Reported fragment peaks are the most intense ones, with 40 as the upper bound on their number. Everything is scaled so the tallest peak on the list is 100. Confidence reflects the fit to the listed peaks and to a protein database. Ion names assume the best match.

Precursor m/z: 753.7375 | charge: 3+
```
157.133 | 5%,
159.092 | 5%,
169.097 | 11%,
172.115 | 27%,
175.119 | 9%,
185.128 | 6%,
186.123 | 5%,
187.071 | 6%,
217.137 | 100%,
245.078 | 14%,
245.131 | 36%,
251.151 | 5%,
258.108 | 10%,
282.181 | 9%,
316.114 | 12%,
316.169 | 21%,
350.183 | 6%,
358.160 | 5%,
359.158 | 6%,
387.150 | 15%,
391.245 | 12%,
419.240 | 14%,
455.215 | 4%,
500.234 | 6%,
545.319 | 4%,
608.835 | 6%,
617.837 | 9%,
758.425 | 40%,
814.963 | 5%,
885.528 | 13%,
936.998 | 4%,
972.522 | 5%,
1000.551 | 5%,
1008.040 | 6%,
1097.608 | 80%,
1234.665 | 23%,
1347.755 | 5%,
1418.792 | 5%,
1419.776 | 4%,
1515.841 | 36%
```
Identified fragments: 175.119 -> y1 +R | 545.319 -> y4 +AWL | 885.528 -> y7 +QLV | 1000.551 -> y8 +D | 1097.608 -> y9 +P | 1234.665 -> y10 +H | 617.837 -> y10^2+ | 1347.755 -> y11 +L | 1418.792 -> y12 +A | 1515.841 -> y13 +P | 758.425 -> y13^2+ | 814.963 -> y14^2+ +I | 936.998 -> y16^2+ +DE | 972.522 -> y17^2+ +A | 1008.040 -> y18^2+ +A | 245.131 -> b2 +ML | 316.169 -> b3 +A | 608.835 -> y10-18^2+ | 217.137 -> a2 | 157.133 -> internal-LA-28 | 169.097 -> internal-PA | 185.128 -> internal-LA | 187.071 -> internal-AD | 245.078 -> internal-DE | 251.151 -> internal-LH | 258.108 -> internal-AAD | 282.181 -> internal-IPA | 316.114 -> internal-ADE | 358.160 -> internal-DEI | 387.150 -> internal-AADE | 419.240 -> internal-PALH | 455.215 -> internal-DEIP | 159.092 -> imm. W
Proposed peptides:
1. MLAADEIPALHPDQLVAWLR	confident, 99%
Precursor error: +1.1 ppm; Share of listed intensity explained: 89%; Protein match: Arylamine N-acetyltransferase (nhoA, Q1LE20); Position in protein: 1-20; Taxon: Cupriavidus metallidurans; Precursor neutral mass: 2258.191 Da

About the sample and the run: The sample is from Cupriavidus metallidurans CH34. Recorded for this sample: medium: Tris-buffered mineral salt medium with sodium gluconate. The proteins underwent trypsin digestion. Spectra from Orbitrap Exploris 480, fragmentation method HCD.